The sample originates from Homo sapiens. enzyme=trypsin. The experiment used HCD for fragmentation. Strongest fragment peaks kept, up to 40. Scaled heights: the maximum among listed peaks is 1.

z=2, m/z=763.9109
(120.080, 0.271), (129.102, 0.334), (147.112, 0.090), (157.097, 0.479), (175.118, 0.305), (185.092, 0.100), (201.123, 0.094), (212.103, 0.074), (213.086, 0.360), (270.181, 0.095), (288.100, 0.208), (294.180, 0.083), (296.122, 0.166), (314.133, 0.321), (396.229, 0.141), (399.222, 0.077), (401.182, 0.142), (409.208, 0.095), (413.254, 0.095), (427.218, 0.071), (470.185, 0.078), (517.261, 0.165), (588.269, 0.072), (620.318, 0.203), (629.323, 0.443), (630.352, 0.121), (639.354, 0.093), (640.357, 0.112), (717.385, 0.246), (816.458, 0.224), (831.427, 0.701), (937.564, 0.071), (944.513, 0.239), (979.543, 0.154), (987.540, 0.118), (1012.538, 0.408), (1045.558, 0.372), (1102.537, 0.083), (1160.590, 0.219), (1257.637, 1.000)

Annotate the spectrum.
- 175.12: y1 +R
- 630.35: y5
- 717.39: y6 +S
- 831.43: y7 +N
- 944.51: y8 +I
- 1045.56: y9 +T
- 1160.59: y10 +D
- 1257.64: y11 +P
- 629.32: y11++
- 157.10: b1 +[Carbamyl]-L
- 270.18: b2 +L
- 620.32: y11-H2O++
- 129.10: a1
- 185.09: PD-CO internal
- 201.12: SI internal
- 213.09: PD internal
- 296.12: PDT-H2O internal
- 314.13: PDT internal
- 427.22: LPDT internal

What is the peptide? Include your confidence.
[Carbamyl]-LLPDTINSINLDR (near certain)

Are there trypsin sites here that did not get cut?
No, none.